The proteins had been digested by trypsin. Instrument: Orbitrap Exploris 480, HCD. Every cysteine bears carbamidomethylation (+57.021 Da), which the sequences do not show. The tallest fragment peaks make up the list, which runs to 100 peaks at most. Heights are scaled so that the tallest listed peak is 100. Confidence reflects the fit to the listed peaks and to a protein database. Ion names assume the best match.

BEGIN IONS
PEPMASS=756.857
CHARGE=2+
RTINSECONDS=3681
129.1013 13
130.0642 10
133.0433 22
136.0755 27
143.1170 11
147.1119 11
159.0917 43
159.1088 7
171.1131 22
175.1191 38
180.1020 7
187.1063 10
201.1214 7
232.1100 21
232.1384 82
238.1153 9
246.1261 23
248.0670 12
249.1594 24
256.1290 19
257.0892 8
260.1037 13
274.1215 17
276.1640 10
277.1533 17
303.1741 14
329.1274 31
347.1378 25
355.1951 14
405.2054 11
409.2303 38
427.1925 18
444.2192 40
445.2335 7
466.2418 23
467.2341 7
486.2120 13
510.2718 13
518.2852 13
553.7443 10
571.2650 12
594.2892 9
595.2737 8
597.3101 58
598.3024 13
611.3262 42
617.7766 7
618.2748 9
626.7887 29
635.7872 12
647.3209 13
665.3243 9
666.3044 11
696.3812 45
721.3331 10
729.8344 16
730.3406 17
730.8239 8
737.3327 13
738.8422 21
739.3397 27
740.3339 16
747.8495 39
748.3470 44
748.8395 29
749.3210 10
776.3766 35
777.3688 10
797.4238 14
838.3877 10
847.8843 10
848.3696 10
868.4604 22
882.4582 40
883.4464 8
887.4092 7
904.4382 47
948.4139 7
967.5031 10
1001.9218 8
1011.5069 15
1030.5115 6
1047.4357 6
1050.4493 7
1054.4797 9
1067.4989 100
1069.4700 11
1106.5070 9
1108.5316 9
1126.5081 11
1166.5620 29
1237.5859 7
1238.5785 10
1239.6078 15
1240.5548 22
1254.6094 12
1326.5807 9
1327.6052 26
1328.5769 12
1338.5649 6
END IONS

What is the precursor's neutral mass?
The calculation (m/z − 1.00728) × 2 returns 1511.699 Da.

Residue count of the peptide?
It contains 12 residues.

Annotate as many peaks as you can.
y1 (175.1191), y2 (276.1640), y3 (405.2054), y4 (518.2852), y5 (647.3209), y6 (776.3766), y7 (904.4382), y8 (1067.4989), y9 (1166.5620), y10 (1326.5807), b2 (187.1063), b3 (347.1378), b6 (737.3327), b11 (1338.5649), y7-NH3 (887.4092), y8-NH3 (1050.4493), b3-H2O (329.1274), b7-H2O (848.3696), a2 (159.1088), precursor-H2O²⁺ (747.8495), precursor-NH3²⁺ (748.3470), imm. C(cam) (133.0433), imm. Y (136.0755)

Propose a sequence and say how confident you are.
VSCVYQEEIETR [0.99]

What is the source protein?
Transmembrane nitrogen fixation cation transport protein FixI (fixI1, Q1M7U4, Rhizobium johnstonii), residues 76 to 87; number of other genes with the same peptide: 1.

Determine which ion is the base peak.
m/z 1067.4989 corresponds to y8, i.e. the last 8 residues (YQEEIETR), charge 1+.

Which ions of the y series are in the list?
y1, y2, y3, y4, y5, y6, y7, y8, y9 and y10.

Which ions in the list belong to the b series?
b2, b3, b6 and b11.